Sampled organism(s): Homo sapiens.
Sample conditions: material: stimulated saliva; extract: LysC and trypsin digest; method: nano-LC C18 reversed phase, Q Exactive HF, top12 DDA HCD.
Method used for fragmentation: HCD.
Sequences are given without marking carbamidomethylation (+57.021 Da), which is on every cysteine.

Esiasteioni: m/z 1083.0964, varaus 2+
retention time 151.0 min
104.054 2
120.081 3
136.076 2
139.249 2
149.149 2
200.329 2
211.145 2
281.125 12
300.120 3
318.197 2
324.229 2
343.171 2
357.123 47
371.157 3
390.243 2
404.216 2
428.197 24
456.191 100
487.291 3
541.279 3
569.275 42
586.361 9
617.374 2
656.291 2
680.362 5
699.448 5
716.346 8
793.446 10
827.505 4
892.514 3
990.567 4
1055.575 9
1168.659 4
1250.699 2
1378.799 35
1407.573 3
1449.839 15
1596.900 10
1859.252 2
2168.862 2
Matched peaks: 680.362 [y5+], 793.446 [y6+], 892.514 [y7+], 1055.575 [y8+], 1168.659 [y9+], 1378.799 [y11+], 1449.839 [y12+], 1596.900 [y13+], 357.123 [b3+], 456.191 [b4+], 569.275 [b5+], 716.346 [b6+], 428.197 [a4+], 541.279 [a5+], 211.145 [int. PI], 324.229 [int. PII], 487.291 [int. PIIY], 586.361 [int. PIIYV], 699.448 [int. PIIYVL], 104.054 [immonium M], 120.081 [immonium F], 136.076 [immonium Y]
Candidate: [Gln->pyro-Glu]-QNMVLFAPIIYVLQYLEK
Reliability: near certain
Monoisotopic mass: 2164.1642 Da | Precursor mass error: +6.5 ppm | Intensity explained: 86% | Protein match: Alpha-2-macroglobulin-like protein 1 (A2ML1, A8K2U0) | Position in protein: 973-990 | Precursor neutral mass: 2164.178 Da | Order not shown by the fragments: Q1-M3, P8-I9, Q14-K18